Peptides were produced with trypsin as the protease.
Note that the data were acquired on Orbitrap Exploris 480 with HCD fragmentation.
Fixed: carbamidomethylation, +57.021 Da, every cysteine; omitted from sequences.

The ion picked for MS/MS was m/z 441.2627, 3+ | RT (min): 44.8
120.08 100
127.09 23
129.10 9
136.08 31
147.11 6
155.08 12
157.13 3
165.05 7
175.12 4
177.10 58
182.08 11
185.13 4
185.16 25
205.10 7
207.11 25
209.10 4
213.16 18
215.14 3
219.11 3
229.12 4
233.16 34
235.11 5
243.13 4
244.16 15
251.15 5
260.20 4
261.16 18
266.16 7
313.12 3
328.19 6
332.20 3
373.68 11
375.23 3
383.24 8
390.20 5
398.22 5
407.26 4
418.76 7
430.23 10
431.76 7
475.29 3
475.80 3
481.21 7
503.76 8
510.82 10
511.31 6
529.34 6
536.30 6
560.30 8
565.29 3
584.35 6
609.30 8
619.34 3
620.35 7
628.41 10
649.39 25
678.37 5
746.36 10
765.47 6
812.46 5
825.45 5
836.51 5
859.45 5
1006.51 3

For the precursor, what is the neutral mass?
Multiplying (m/z − 1.00728) by 3 gives a neutral mass of 1320.766 Da.

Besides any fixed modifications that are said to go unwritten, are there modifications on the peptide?
No, there is none to report.

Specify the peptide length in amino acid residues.
The peptide is 12 residues long.

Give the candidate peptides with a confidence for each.
GPFAIAHVQLIR
Estimated confidence: 99%

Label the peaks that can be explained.
175.12 → y1
529.34 → y4
628.41 → y5
765.47 → y6
383.24 → y6^2+
836.51 → y7
418.76 → y7^2+
510.82 → y9^2+
584.35 → y10^2+
155.08 → b2
127.09 → a2
332.20 → internal-FAI
120.08 → imm. F

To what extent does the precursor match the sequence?
Using the theoretical m/z of 441.2628, one obtains an error of -0.3 ppm.

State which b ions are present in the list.
b2.